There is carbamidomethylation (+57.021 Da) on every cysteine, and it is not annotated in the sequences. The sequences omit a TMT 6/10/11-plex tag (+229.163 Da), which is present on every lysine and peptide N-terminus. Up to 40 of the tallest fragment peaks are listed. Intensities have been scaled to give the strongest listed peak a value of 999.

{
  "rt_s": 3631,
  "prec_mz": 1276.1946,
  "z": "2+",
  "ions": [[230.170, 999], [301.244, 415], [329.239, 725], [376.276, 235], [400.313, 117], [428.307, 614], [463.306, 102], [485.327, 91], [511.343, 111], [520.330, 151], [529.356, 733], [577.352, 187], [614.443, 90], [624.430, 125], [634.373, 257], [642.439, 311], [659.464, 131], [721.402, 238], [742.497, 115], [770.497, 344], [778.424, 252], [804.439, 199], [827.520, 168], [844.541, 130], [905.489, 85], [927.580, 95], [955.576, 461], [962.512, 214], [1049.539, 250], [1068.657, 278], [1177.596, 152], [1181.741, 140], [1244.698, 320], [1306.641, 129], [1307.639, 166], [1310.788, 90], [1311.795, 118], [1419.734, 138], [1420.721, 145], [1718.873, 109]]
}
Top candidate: VVTLQGQIIEQSGTM[Oxidation]SGGGSK (99%)
Calculated monoisotopic mass: 2550.3729 Da; Order not shown by the fragments: Q11-M15
Peaks accounted for: cleaved tag 230.17, b3 529.36, b1 329.24, b2 428.31, b7 955.58, a1 301.24, b5 770.50, b4 642.44, b8 1068.66, y5 634.37, y10-CH4SO 1049.54, y6 721.40, y1 376.28, y9-CH4SO 962.51, y7-CH4SO 804.44, y4 577.35, b6 827.52, y12-CH4SO 13C 1307.64, y11-CH4SO 1177.60, y3 520.33, b9 1181.74, y13-CH4SO 1419.73, y12-CH4SO 1306.64, b4-H2O 624.43, b10 13C 1311.80, a2 400.31, b3-H2O 511.34, y2 463.31, a7 927.58, b10 1310.79, a4 614.44, y8-CH4SO 905.49

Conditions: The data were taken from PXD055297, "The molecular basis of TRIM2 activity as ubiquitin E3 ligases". Species listed for the study: Homo sapiens and Mus musculus. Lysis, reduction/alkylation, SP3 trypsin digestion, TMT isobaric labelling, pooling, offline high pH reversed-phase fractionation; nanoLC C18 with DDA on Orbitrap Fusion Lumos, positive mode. The digest was prepared with trypsin. Fragmentation by HCD.